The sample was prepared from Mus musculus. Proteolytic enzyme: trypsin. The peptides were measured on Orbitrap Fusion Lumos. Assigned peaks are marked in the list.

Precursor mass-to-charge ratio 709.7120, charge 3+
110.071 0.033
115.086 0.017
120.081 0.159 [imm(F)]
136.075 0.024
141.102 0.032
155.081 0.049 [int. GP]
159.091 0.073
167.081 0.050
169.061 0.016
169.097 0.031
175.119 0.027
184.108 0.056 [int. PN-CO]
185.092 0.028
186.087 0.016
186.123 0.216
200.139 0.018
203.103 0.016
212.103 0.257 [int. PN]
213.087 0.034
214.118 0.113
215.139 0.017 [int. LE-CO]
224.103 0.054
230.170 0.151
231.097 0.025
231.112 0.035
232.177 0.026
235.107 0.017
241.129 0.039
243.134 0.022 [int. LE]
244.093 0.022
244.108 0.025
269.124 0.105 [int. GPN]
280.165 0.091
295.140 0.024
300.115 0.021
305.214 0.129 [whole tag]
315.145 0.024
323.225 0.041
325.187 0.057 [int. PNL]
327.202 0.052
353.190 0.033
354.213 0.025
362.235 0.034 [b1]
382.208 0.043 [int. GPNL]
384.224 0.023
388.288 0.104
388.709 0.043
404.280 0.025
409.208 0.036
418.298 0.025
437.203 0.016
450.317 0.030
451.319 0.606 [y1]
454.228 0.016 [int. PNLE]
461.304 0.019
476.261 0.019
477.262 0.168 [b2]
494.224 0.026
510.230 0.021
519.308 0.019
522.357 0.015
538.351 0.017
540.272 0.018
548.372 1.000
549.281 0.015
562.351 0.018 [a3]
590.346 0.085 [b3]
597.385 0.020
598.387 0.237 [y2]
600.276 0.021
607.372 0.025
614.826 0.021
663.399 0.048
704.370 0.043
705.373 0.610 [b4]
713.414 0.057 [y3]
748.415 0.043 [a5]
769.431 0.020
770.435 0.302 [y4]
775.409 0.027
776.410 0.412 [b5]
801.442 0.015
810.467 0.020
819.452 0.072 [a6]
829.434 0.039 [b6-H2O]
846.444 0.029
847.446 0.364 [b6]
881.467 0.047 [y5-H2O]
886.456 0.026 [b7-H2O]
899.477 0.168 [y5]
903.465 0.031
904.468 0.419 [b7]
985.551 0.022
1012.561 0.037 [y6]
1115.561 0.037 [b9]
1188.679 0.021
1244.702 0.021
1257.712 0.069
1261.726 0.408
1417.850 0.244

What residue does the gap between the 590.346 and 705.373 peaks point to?
A gap of 115.027 fits aspartate (D), residue mass 115.027.

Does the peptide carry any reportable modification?
Yes. To be listed: a TMTpro tag on the N-terminus and a TMTpro tag on K15.

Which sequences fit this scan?
[TMTpro]-GDLDAAGPNLEGDFK[TMTpro]
Probability: 99%

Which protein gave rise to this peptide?
AHNAK nucleoprotein (Ahnak, E9Q616), residues 3159 to 3173.

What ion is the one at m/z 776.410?
The peak at m/z 776.410 belongs to b5, i.e. the first 5 residues (GDLDA), charge 1+.